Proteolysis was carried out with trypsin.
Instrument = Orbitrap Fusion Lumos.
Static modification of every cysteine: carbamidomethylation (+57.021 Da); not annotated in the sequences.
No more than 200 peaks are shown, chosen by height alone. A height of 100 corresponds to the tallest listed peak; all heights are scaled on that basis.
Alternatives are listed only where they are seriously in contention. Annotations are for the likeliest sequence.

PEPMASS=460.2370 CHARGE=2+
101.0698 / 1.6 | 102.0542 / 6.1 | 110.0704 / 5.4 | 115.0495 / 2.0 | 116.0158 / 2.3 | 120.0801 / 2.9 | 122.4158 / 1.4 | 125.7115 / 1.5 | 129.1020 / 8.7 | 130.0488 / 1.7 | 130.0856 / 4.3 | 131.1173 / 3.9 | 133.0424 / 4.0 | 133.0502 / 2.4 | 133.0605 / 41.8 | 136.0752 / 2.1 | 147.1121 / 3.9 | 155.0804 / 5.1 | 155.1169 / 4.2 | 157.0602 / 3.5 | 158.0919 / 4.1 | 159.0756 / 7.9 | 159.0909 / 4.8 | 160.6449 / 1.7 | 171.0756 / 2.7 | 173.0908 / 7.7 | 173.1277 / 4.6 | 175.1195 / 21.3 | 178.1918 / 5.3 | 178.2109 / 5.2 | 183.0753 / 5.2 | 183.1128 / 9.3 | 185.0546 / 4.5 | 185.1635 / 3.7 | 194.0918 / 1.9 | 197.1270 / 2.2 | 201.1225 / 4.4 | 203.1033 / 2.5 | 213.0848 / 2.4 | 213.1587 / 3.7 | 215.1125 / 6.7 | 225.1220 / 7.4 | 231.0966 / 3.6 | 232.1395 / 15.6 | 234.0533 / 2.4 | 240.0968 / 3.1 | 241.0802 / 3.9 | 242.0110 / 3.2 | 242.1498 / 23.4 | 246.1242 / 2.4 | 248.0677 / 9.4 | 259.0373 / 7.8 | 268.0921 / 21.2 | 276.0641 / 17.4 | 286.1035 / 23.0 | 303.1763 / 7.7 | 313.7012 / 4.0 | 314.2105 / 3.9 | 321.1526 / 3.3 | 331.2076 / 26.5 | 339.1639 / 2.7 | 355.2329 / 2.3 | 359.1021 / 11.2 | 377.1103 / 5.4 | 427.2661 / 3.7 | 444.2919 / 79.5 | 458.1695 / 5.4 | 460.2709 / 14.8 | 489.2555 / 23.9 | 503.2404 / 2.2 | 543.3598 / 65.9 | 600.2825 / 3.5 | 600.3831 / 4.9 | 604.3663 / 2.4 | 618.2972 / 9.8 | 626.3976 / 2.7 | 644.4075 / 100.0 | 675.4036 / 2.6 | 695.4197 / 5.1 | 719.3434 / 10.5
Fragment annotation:
| m/z | ion |
|---|---|
| 175.12 | y(1)+ +R |
| 232.14 | y(2)+ +G |
| 331.21 | y(3)+ +V |
| 444.29 | y(4)+ +L |
| 543.36 | y(5)+ +V |
| 644.41 | y(6)+ +T |
| 276.06 | b(2)+ +DC |
| 377.11 | b(3)+ +T |
| 158.09 | y(1)-NH3+ |
| 215.11 | y(2)-NH3+ |
| 427.27 | y(4)-NH3+ |
| 626.40 | y(6)-H2O+ |
| 313.70 | y(6)-H2O++ |
| 359.10 | b(3)-H2O+ |
| 458.17 | b(4)-H2O+ |
| 248.07 | a(2)+ |
| 173.13 | internal-TV-CO |
| 183.11 | internal-TV-H2O |
| 185.16 | internal-VL-CO |
| 201.12 | internal-TV |
| 213.16 | internal-VL |
| 133.04 | C(cam) immonium |
Candidate: DCTVLVGR, 99%
Formula: C37H66N12O13S
Calculated mass: 918.4593 Da
Precursor error: +0.2 ppm
Explained intensity: 53%
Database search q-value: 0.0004
Observed mass: 918.459 Da
Residues the ladder does not order: D1-C2